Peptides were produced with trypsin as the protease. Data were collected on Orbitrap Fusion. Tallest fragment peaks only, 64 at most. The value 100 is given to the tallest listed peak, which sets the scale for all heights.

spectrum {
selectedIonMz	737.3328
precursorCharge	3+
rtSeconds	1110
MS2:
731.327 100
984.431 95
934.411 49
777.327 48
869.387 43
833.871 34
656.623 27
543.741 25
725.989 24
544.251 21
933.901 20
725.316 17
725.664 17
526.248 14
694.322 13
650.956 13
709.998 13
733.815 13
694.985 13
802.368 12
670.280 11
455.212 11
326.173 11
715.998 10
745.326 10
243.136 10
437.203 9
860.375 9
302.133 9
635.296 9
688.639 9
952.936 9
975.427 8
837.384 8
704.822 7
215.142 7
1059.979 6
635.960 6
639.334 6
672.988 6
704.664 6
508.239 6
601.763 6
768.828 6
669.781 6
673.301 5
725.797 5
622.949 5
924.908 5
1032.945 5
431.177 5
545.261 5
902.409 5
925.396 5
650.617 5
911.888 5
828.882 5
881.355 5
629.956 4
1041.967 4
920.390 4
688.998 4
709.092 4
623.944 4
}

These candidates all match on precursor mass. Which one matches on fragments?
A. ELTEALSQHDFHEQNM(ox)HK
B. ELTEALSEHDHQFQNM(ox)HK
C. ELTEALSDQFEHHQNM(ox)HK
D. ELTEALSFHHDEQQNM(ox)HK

Answer: A, ELTEALSQHDFHEQNM(ox)HK. Compare the matched b and y ions: 12 for A, 9 for B, 9 for C and 9 for D.

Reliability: high
Fragment assignments:
  215.142 a2
  243.136 b2
  302.133 int. TEA
  326.173 b3-H2O
  455.212 b4-H2O
  526.248 b5-H2O
  543.741 y8++
  544.251 b5
  639.334 b6-H2O
  656.623 y16+++
  669.781 y10++
  673.301 y5
  694.322 y17+++
  704.822 b12++
  715.998 parent-CH4SO+++
  731.327 parent-H2O+++
  733.815 y11++
  745.326 y12-CH4SO++
  768.828 y12-NH3++
  777.327 y12++
  833.871 y13++
  837.384 y14-CH4SO++
  860.375 y14-H2O++
  869.387 y14++
  924.908 y15-H2O++
  925.396 y15-NH3++
  933.901 y15++
  975.427 y16-H2O++
  984.431 y16++